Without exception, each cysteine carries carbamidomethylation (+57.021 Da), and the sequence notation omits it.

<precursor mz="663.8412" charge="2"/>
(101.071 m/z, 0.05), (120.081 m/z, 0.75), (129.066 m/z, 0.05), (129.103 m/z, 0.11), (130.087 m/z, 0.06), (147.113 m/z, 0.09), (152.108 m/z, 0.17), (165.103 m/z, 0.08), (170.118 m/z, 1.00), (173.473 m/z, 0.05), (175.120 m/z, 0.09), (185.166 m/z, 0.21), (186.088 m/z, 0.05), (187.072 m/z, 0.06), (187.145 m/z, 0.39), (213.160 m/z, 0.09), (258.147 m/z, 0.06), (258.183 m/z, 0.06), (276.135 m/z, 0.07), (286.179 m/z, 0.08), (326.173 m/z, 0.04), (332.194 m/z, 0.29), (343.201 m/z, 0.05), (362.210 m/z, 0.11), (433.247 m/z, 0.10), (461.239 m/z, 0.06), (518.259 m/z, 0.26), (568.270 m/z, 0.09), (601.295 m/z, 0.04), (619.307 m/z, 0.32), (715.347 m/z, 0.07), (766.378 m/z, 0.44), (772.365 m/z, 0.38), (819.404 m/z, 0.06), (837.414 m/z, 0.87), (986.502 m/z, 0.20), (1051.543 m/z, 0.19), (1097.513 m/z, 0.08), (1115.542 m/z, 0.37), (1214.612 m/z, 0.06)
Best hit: GAFK(hib)AFTGEGQK (prob. 90%)
Formula: C60H91N15O19 | Share of listed intensity explained: 55% | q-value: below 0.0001 | Source protein: NSFL1 cofactor p47 (Nsfl1c, Q9CZ44) | Position in protein: 248-259 | Species: Mus musculus | Observed mass: 1325.668 Da | Residues the ladder does not order: G1-A2, G10-Q11
Ion assignments:
* 147.113 = y1
* 332.194 = y3
* 461.239 = y4
* 518.259 = y5
* 619.307 = y6
* 766.378 = y7
* 837.414 = y8
* 1051.543 = y9
* 129.066 = b2
* 276.135 = b3
* 129.103 = y1-18
* 130.087 = y1-17
* 258.147 = y2-17
* 601.295 = y6-18
* 819.404 = y8-18
* 101.071 = a2
* 186.088 = GQ internal
* 187.072 = GE internal
* 258.183 = K(hib)A-28 internal
* 286.179 = K(hib)A internal
* 362.210 = FK(hib) internal
* 433.247 = AFK(hib) internal
* 120.081 = Imm-F

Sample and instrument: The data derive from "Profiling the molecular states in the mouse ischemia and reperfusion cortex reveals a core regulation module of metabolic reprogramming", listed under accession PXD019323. Organism(s): Mus musculus. Peptides were produced with trypsin as the protease. How were the spectra acquired? On Q Exactive Plus, using HCD.